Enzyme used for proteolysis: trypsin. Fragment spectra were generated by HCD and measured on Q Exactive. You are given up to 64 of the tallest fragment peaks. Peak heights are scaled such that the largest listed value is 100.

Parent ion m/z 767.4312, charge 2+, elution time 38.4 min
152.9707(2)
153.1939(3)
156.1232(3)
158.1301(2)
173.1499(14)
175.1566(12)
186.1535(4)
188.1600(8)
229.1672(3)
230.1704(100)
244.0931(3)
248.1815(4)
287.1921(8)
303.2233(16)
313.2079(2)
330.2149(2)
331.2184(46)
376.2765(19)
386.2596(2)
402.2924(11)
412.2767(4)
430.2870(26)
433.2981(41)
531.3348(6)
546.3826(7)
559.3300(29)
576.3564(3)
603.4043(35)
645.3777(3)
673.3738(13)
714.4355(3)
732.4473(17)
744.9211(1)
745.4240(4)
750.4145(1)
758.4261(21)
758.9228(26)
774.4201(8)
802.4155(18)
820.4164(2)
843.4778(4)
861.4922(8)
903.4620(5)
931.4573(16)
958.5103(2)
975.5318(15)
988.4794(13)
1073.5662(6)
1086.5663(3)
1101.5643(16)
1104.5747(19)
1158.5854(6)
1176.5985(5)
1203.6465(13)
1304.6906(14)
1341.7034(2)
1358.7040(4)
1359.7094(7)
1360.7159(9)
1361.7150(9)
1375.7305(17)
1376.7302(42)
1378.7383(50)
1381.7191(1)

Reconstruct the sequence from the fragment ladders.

Precursor m/z = 767.4312, charge = 2+, neutral mass = 1532.848 Da.

y ladder as read from the C-terminus, with water plus a proton (19.018) as the base:
y1 376.2765: +357.2587 = K(+229.16)
y2 433.2981: +57.0216 = G
y3 546.3826: +113.0845 = L/I
y4 603.4043: +57.0217 = G
y5 732.4473: +129.0430 = E
y6 861.4922: +129.0449 = E
y7 975.5318: +114.0396 = N
y8 1104.5747: +129.0429 = E
y9 1203.6465: +99.0718 = V
From the last y ion to the whole peptide (MH+): 330.21 = T with the terminal +229.16

b ions read from the N-terminal end; the starting point is a proton (1.007):
b1 331.2184: +330.2111 = T with the terminal +229.16
b2 430.2870: +99.0686 = V
b3 559.3300: +129.0430 = E
b4 673.3738: +114.0438 = N
b5 802.4155: +129.0417 = E
b6 931.4573: +129.0418 = E
b7 988.4794: +57.0221 = G
b8 1101.5643: +113.0849 = L/I
b9 1158.5854: +57.0211 = G
How far from the last b ion to MH+ minus water? 357.26 = K(+229.16)

[+229.1629]-TVENEEGLGK[+229.1629] matches; calculated mass 1532.845 Da. Telling L from I takes more than these masses.

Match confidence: 99%
Assignments:
230.1704 → whole tag
244.0931 → int EN
303.2233 → a1
331.2184 → b1
376.2765 → y1
402.2924 → a2
412.2767 → b2-H2O
430.2870 → b2
433.2981 → y2
531.3348 → a3
546.3826 → y3
559.3300 → b3
603.4043 → y4
645.3777 → a4
673.3738 → b4
714.4355 → y5-H2O
732.4473 → y5
758.4261 → prec-H2O++
758.9228 → prec-NH3++
774.4201 → a5
802.4155 → b5
843.4778 → y6-H2O
861.4922 → y6
903.4620 → a6
931.4573 → b6
958.5103 → y7-NH3
975.5318 → y7
988.4794 → b7
1073.5662 → a8
1086.5663 → y8-H2O
1101.5643 → b8
1104.5747 → y8
1158.5854 → b9
1203.6465 → y9